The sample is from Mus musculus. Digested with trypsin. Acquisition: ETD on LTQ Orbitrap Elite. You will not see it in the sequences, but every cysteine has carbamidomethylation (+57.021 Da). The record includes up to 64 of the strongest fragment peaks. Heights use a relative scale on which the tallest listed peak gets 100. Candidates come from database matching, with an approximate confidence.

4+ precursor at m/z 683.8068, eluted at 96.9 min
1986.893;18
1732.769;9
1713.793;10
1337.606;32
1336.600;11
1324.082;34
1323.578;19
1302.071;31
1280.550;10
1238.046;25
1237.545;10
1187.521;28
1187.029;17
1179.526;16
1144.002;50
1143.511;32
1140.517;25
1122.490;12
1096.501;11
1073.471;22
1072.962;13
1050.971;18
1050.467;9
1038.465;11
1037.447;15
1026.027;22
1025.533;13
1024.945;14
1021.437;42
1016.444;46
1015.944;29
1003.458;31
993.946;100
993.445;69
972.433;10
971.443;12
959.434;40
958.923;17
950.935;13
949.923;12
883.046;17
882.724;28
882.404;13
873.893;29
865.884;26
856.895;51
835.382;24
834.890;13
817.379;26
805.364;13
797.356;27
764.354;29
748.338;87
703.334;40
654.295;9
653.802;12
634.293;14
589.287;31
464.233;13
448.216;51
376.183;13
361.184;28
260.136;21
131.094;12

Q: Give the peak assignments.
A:
y4 464.233
y6 +NW 764.354
y9 +DAS 1037.447
z1 +K 131.094
z2 +E 260.136
z3 +T 361.184
z4 +S 448.216
z5 +W 634.293
z6 +N 748.338
z9 +DAS 1021.437
z13++ 797.356
z14++ +H 865.884
z15++ +W 958.923
z16++ +N 1015.944
z17++ +N 1072.962
z18++ +V 1122.490
z19++ +N 1179.526
c4 376.183
c6 +NV 589.287
c7 +N 703.334
c8 +N 817.379
c9 +W 1003.458
c10 +H 1140.517
c14++ 856.895
c16++ +DA 949.923
c17++ +S 993.445
c18++ +N 1050.467
c19++ +W 1143.511
c20++ +S 1187.029
c21++ +T 1237.545
c22++ +E 1302.071
c17++ M+1 993.946
z16++ M+1 1016.444
c18++ M+1 1050.971
z17++ M+1 1073.471
c20++ M+1 1187.521
c21++ M+1 1238.046

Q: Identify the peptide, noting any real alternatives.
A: ADATNVNNWHWTERDASNWSTEK
Assignment confidence: 0.99

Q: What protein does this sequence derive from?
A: Activator of 90 kDa heat shock protein ATPase homolog 1 (Ahsa1, Q8BK64), residues 17 to 39.

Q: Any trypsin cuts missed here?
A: The count is 1, after R14.